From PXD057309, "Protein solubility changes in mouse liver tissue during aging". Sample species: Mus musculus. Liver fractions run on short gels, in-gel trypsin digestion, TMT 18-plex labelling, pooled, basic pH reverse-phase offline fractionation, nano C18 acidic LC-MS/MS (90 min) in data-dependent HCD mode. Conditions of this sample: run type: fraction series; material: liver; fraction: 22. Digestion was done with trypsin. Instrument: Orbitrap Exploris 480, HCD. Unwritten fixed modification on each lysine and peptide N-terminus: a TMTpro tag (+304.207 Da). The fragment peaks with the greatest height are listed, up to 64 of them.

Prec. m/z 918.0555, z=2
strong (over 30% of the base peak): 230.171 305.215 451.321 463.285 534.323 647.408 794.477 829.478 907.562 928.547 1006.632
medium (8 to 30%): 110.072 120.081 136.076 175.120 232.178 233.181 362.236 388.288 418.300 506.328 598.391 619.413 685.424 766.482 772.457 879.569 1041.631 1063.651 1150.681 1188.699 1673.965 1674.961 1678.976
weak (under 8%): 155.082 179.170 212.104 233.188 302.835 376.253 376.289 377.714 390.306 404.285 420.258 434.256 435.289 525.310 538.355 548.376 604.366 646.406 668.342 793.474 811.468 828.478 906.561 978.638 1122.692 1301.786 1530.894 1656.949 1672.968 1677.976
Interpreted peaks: y1 +K (451.321); y2 +F (598.391); y3 +S (685.424); y4 +S (772.457); y5 +G (829.478); y6 +V (928.547); y7 +L (1041.631); y8 +F (1188.699); y9 +L (1301.786); b1 +G (362.236); b2 +T (463.285); b3 +A (534.323); b4 +L (647.408); b5 +F (794.477); b6 +L (907.562); b7 +V (1006.632); b8 +G (1063.651); b9 +S (1150.681); y5-H2O (811.468); a2 (435.289); a3 (506.328); a4 (619.413); a5 (766.482); a6 (879.569); a7 (978.638); a9 (1122.692); imm F (120.081); whole tag (305.215)
Peptide call: GTALFLVGSSFK (confident)
Formula: C74[13C]14H141N15[15N]4O22
Theoretical neutral mass: 1834.0850 Da
Error: +6.3 ppm
Share of listed intensity explained: 73%
Backbone bonds with an ion: 11 of 11
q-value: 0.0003
From protein: Protein mono-ADP-ribosyltransferase PARP14 (Parp14, Q2EMV9)
Organism: Mus musculus
Neutral mass: 1834.096 Da
Order not fixed by the main ion series: none